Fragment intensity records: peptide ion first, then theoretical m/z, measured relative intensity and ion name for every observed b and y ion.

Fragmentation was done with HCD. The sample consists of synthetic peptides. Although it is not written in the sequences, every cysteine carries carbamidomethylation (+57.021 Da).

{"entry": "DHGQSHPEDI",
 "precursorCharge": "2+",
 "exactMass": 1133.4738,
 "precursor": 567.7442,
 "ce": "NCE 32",
 "mz_array": [253.093,473.224,502.197,882.395,444.683,662.264,510.231,438.173,525.205,310.115,331.636,247.129,697.315,132.102,376.171,610.283,825.374,380.162,888.359,1003.386],
 "intensity_array": [100,80,54,47,38,38,24,13,13,11,10,7,5,4,4,4,4,3,2,2],
 "ann": ["b2","y4","b9^2","y8","b8^2","b6","y9^2","b4","b5","b3","b6^2","y2","y6","y1","y3","y5","y7","b7^2","b8","b9"]}

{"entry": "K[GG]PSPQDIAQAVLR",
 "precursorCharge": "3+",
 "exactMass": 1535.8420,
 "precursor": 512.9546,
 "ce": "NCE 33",
 "mz_array": [657.404,767.368,586.367,458.309,427.230,387.271,384.188,175.119,652.341,885.515,880.452,340.198,288.203,770.488,951.489,326.674,440.730,476.248,524.283,293.687,329.206,262.645,540.278,555.817,575.796],
 "intensity_array": [100,75,69,52,21,19,18,14,12,12,11,10,9,8,7,5,5,4,3,2,2,1,1,1,1],
 "ann": ["y6","b6","y5","y4","b3","y3","b6^2","y1","b5","y8","b7","b2","y2","y7","b8","b5^2","b7^2","b8^2","b4","y5^2","y6^2","b4^2","b9^2","y10^2","b10^2"]}

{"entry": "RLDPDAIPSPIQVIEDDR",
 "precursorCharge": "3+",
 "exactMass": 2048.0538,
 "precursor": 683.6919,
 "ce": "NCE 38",
 "mz_array": [668.336,385.219,597.299,781.420,290.146,175.119,874.427,746.368,647.299,1084.563,1268.648,534.215,965.505,987.511,405.173,1171.595,542.785,1175.642,634.828,324.153,391.214,586.301],
 "intensity_array": [100,81,72,68,47,46,44,42,41,28,26,19,19,15,13,10,6,5,2,1,1,1],
 "ann": ["b6","b3","b5","b7","y2","y1","y7","y6","y5","y9","y11","y4","b9","y8","y3","y10","y9^2","b11","y11^2","y5^2","b7^2","y10^2"]}

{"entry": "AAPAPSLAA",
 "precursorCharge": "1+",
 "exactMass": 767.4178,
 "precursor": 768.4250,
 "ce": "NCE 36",
 "mz_array": [458.261,240.134,274.176,311.171,161.092,626.351,361.208,608.340,143.081,529.298,408.224,495.256,679.377],
 "intensity_array": [100,86,20,18,16,11,9,8,7,7,2,2,1],
 "ann": ["y5","b3","y3","b4","y2","y7","y4","b7","b2","y6","b5","b6","b8"]}

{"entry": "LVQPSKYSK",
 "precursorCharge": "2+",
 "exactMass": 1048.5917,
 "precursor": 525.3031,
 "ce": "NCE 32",
 "mz_array": [709.388,213.160,525.303,341.218,837.446,397.208,612.335,147.113,468.761,234.145,419.227,936.515,355.198],
 "intensity_array": [100,28,21,12,12,8,6,5,5,4,3,3,2],
 "ann": ["y6","b2","y4","b3","y7","y3","y5","y1","y8^2","y2","y7^2","y8","y6^2"]}